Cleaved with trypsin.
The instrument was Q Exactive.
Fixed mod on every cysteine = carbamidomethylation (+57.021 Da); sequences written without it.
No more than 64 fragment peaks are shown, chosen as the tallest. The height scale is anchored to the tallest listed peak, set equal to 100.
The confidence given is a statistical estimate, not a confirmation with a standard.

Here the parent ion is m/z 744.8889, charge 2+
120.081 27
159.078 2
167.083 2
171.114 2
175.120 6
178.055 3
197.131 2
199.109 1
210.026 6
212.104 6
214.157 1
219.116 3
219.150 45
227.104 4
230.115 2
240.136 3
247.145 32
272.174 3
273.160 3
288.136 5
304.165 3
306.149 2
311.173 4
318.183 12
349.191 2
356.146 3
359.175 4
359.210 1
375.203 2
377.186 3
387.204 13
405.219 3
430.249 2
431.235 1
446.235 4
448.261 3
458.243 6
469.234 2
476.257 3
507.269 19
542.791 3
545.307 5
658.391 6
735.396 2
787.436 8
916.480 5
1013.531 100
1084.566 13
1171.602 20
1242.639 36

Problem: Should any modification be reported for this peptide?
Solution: Nope.

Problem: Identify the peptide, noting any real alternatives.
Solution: FVASAPEEIVAAER (prob. 99%)

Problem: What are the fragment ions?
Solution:
  175.120 y1
  304.165 y2
  375.203 y3
  446.235 y4
  545.307 y5
  658.391 y6
  787.436 y7
  916.480 y8
  1013.531 y9
  507.269 y9++
  1084.566 y10
  542.791 y10++
  1171.602 y11
  1242.639 y12
  247.145 b2
  318.183 b3
  405.219 b4
  476.257 b5
  387.204 b4-H2O
  458.243 b5-H2O
  219.150 a2
  448.261 a5
  159.078 internal-AS
  171.114 internal-VA
  199.109 internal-PE-CO
  212.104 internal-ASA-H2O
  227.104 internal-PE
  230.115 internal-ASA
  356.146 internal-PEE
  469.234 internal-PEEI
  120.081 immonium F